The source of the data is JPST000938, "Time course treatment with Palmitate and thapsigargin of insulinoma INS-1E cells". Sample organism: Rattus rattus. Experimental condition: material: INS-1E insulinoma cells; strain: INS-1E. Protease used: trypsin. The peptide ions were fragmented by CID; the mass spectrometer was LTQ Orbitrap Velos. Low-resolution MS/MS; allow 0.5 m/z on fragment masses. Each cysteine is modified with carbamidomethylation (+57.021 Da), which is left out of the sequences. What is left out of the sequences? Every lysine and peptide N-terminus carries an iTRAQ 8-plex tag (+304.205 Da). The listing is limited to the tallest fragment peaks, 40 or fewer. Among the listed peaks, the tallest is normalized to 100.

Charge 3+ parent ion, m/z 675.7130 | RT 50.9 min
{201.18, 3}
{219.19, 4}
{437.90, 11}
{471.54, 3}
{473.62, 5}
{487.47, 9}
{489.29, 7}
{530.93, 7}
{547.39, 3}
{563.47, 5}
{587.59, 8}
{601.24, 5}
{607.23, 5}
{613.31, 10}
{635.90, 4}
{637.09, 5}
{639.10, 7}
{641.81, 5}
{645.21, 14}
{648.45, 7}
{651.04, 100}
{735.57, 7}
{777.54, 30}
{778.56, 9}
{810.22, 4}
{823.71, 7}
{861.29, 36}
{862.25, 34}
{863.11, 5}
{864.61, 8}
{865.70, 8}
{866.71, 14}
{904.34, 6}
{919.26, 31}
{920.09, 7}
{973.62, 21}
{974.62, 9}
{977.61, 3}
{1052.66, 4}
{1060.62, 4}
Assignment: TLEEPVSTEKNIG (99%)
PTMs: only the fixed ones | Formula: C74[13C]14H149N21[15N]2O30 | Calculated mass: 2024.1251 Da | Precursor error: -3.9 ppm | Explained intensity: 34% | Cleavages seen: 8 of 12 | Residues the ladder does not order: T1-E3, K10-N11, I12-G13
Labelled peaks: b5²⁺ = 437.90 | b6²⁺ = 487.47 | b7²⁺ = 530.93 | b9-H2O²⁺ = 637.09 | b3 = 648.45 | y4 = 735.57 | b4 = 777.54 | b4 iso1 = 778.56 | y5 = 864.61 | b11²⁺ = 919.26 | b6 = 973.62 | b6 iso1 = 974.62 | y7 = 1052.66 | b7 = 1060.62